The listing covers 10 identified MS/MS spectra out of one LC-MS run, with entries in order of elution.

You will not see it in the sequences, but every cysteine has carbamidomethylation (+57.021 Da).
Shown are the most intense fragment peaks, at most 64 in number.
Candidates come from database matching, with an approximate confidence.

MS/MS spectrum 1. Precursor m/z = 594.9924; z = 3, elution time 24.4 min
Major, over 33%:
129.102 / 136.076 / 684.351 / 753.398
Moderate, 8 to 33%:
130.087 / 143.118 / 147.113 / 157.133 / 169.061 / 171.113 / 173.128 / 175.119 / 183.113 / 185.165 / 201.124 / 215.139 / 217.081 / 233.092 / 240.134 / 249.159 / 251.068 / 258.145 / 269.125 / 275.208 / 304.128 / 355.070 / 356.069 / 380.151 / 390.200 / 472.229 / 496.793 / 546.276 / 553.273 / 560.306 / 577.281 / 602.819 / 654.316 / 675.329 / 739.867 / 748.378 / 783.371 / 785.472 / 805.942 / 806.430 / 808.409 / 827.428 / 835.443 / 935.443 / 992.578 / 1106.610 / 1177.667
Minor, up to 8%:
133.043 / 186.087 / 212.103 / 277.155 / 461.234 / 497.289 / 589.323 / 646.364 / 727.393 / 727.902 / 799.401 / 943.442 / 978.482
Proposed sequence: LSEYLANPTLDKYKK
Estimated confidence: secure
Marked peaks:
129.102  y1-H2O
130.087  y1-NH3
136.076  imm. Y
147.113  y1
173.128  a2
183.113  b2-H2O
201.124  b2
275.208  y2
496.793  y8^2+
835.443  y14^2+
992.578  y8
1177.667  y10
Likely also present: EGTQYLRPYDVANEK (3+, m/z 594.96): y3 390.200, y4 461.234, y5 560.306, y6 675.329, y8 935.443

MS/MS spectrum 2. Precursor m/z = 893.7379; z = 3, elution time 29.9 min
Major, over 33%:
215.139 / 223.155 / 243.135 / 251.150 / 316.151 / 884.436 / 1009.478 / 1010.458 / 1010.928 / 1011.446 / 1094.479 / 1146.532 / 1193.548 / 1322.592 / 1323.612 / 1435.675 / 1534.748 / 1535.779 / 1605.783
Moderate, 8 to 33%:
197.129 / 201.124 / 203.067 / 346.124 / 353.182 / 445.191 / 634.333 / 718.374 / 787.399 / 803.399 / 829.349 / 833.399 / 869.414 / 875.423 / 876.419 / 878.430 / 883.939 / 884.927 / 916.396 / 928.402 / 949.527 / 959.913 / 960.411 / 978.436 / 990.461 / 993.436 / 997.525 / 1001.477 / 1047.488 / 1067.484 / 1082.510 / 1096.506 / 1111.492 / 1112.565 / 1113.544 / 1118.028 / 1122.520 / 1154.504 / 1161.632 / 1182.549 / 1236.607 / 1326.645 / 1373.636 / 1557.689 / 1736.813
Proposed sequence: SDLEAANNQMAVLEVTCDNEAKEK
Estimated confidence: probable
Marked peaks:
203.067  b2
316.151  b3
445.191  b4
718.374  y6
803.399  y14^2+
833.399  y7
993.436  y8
1082.510  y19^2+
1094.479  y9
1118.028  y20^2+
1182.549  y21^2+
1193.548  y10
1322.592  y11
1435.675  y12
1534.748  y13
1605.783  y14
1736.813  y15

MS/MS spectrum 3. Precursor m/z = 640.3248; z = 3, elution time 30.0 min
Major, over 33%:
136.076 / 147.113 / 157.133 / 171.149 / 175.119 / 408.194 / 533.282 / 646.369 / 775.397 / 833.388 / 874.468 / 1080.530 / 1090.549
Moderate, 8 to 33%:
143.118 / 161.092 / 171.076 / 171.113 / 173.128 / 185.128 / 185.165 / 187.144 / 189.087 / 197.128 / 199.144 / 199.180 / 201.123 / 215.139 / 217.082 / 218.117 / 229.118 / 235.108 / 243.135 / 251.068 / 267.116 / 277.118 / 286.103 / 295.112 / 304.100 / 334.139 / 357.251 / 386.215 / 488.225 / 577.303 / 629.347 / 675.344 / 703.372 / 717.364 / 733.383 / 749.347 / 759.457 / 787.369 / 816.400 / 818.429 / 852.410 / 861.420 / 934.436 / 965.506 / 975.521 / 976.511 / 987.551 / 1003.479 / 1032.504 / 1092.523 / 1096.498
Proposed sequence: VVELEKENDSFGFHIR
Estimated confidence: probable
Marked peaks:
171.149  a2
175.119  y1
199.144  b2
629.347  y5
675.344  y11^2+
816.400  b14^2+
852.410  y14-NH3^2+
1092.523  y9

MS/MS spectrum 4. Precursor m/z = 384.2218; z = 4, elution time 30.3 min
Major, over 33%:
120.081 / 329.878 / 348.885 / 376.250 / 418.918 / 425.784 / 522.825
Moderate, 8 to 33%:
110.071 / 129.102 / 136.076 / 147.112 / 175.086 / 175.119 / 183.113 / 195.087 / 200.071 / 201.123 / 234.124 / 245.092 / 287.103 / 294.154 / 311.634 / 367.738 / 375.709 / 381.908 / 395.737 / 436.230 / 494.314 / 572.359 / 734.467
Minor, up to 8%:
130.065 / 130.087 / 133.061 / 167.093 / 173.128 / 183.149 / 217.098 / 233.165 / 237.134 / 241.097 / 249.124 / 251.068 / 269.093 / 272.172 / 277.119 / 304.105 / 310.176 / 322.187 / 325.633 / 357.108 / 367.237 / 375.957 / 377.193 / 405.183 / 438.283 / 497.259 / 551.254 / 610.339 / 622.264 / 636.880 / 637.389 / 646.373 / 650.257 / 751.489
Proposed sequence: NFEVGHVPLRLPR
Estimated confidence: secure
Marked peaks:
110.071  imm. H
120.081  imm. F
167.093  GH-CO internal
175.119  y1
195.087  GH internal
234.124  a2
237.134  HV internal
245.092  b2-NH3
249.124  FE-CO internal
272.172  y2
277.119  FE internal
294.154  VGH internal
329.878  y8^3+
348.885  y9^3+
367.738  y6-NH3^2+
376.250  y6^2+
381.908  y10^3+
425.784  y7^2+
494.314  y8^2+
497.259  b9^2+
522.825  y9^2+
572.359  y10^2+
636.880  y11^2+
734.467  y6-NH3
751.489  y6

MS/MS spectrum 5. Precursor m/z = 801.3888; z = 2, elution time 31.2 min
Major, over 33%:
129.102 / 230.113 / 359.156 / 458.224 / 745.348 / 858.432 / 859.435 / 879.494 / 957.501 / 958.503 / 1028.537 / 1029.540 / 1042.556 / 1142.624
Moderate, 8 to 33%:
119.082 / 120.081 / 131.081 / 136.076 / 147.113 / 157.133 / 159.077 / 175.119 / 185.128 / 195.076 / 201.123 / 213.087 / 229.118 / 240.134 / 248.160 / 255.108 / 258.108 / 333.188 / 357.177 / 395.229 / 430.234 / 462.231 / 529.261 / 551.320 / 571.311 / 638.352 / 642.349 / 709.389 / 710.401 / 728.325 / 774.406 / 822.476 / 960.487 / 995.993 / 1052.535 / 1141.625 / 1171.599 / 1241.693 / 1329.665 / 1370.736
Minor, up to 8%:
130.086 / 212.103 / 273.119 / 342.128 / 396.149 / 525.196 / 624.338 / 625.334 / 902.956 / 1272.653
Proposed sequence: SANGTEYGLASGVFTK
Estimated confidence: probable
Marked peaks:
120.081  imm. F
129.102  y1-H2O
130.086  y1-NH3
131.081  a2
136.076  imm. Y
147.113  y1
159.077  b2
248.160  y2
255.108  b3-H2O
273.119  b3
395.229  y3
551.320  y5
638.352  y6
709.389  y7
822.476  y8
879.494  y9
1042.556  y10
1171.599  y11
1272.653  y12
1329.665  y13
Likely also present: TQEVIAVLPGEEGTR (2+, m/z 799.92): y1 175.119, b2 230.113, y3 333.188, b3 359.156, b4 458.224, y4 462.231, b5 571.311, b6 642.349, y7 745.348, y8 858.432, y9 957.501, y10 1028.537, y11 1141.625

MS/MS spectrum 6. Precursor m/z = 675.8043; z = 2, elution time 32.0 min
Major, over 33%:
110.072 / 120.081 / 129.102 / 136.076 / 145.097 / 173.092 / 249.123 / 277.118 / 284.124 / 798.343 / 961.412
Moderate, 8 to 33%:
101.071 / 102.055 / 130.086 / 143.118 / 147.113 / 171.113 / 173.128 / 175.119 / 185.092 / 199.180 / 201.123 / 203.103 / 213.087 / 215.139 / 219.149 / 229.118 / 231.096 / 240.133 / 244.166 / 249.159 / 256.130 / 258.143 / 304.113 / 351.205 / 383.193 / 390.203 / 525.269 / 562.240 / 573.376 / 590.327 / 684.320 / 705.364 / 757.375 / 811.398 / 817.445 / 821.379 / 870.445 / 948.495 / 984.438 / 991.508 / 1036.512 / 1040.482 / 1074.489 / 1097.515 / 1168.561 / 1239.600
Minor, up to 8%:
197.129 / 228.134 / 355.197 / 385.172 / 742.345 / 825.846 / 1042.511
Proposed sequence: FELYGCTEGFK
Estimated confidence: secure
Marked peaks:
102.055  imm. E
120.081  imm. F
129.102  y1-H2O
130.086  y1-NH3
136.076  imm. Y
147.113  y1
249.123  a2
277.118  b2
351.205  y3
390.203  b3
798.343  y7
961.412  y8
1074.489  y9

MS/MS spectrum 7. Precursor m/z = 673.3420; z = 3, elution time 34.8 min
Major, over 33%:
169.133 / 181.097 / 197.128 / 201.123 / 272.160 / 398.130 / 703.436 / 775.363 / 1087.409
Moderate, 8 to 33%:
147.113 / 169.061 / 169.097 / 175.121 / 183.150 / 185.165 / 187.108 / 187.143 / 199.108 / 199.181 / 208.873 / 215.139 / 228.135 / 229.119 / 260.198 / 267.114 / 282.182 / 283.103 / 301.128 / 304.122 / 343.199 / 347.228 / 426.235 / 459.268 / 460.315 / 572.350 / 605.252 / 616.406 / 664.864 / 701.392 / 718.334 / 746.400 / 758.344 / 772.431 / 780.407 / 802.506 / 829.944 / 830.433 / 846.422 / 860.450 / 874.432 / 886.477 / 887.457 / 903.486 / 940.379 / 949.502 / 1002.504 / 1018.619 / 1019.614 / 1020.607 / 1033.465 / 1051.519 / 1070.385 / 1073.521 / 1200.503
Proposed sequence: DIMEKPGFDVNAEILNGR
Estimated confidence: probable
Marked peaks:
175.121  y1
201.123  a2
229.119  b2
459.268  y4
572.350  y5
701.392  y6
772.431  y7
829.944  y15^2+
886.477  y8
1033.465  b9
Likely also present: EGNDLYHEM[+15.9949]IVSGVISLK (3+, m/z 674.01): y1 147.113, y2 260.198, y3 347.228, y4 460.315, y6 616.406, y7 703.436, y8 802.506

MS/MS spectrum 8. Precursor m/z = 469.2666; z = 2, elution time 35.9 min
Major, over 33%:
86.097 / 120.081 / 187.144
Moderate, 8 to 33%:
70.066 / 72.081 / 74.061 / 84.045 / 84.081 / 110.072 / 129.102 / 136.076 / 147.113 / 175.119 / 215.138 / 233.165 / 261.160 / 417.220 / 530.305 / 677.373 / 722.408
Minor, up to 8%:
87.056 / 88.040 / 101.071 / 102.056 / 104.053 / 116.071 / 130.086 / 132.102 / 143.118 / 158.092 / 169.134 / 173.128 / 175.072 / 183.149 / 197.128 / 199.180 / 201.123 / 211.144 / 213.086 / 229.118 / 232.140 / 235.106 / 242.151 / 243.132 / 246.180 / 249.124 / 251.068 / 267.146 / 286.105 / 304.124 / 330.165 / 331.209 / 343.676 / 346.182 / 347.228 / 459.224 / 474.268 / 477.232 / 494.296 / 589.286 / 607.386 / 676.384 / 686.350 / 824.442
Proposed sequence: LFFLAGNR
Estimated confidence: secure
Marked peaks:
86.097  imm. L/I
87.056  imm. N
120.081  imm. F
158.092  y1-NH3
175.119  y1
233.165  a2
242.151  LAG internal
261.160  b2
346.182  y3
417.220  y4
530.305  y5
677.373  y6
824.442  y7

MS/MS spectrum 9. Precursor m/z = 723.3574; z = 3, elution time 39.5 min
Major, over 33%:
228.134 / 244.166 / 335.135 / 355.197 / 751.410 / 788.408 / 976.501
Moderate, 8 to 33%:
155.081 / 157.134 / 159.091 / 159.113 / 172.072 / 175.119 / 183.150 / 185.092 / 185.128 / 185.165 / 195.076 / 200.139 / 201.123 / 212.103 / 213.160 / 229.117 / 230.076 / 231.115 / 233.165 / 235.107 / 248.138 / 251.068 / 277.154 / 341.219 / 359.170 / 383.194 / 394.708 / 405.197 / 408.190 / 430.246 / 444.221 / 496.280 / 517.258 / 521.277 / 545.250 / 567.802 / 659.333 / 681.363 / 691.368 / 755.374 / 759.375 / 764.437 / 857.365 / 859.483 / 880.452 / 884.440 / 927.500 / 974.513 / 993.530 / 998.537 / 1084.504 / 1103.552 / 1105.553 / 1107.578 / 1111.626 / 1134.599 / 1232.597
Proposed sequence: ETGILYMKEESVPNFWPK
Estimated confidence: probable
Marked peaks:
159.091  imm. W
244.166  y2
359.170  PNF internal
383.194  b4-H2O
394.708  y6^2+
430.246  y3
496.280  b5-H2O
521.277  ILYM internal
545.250  PNFW internal
659.333  b6-H2O
788.408  y6
884.440  y14^2+
974.513  y8
1103.552  y9
1232.597  y10

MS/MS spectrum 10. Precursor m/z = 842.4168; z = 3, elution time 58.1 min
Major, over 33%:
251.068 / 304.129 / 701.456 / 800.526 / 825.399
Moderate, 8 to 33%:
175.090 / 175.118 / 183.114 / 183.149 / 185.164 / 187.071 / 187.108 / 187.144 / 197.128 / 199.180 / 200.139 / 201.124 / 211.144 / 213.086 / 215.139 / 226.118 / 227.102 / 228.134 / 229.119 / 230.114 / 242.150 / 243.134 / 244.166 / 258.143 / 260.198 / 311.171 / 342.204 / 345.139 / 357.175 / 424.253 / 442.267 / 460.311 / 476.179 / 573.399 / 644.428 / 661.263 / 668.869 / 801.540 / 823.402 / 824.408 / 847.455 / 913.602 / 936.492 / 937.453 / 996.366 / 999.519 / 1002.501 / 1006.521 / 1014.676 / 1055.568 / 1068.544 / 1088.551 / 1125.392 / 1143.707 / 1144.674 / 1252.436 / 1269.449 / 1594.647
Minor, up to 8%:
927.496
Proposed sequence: AMSDANAGDYESGIETLVGAISLIK
Estimated confidence: secure
Marked peaks:
175.090  a2
187.144  y3^2+
228.134  VGA internal
242.150  GAI internal
258.143  SGI internal
260.198  y2
460.311  y4
476.179  b5
573.399  y5
644.428  y6
661.263  b7
701.456  y7
800.526  y8
913.602  y9
996.366  b10
1143.707  y11
1252.436  b13-NH3
1269.449  b13
1594.647  b16-H2O

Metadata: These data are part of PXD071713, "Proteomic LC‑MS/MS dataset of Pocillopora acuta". The analysed material came from Pocillopora acuta. Recorded for this sample: material: whole larvae (pool of 10); time: planula larva. The protease here was trypsin. The fragmentation method was HCD, and the measurements were made on Q Exactive HF.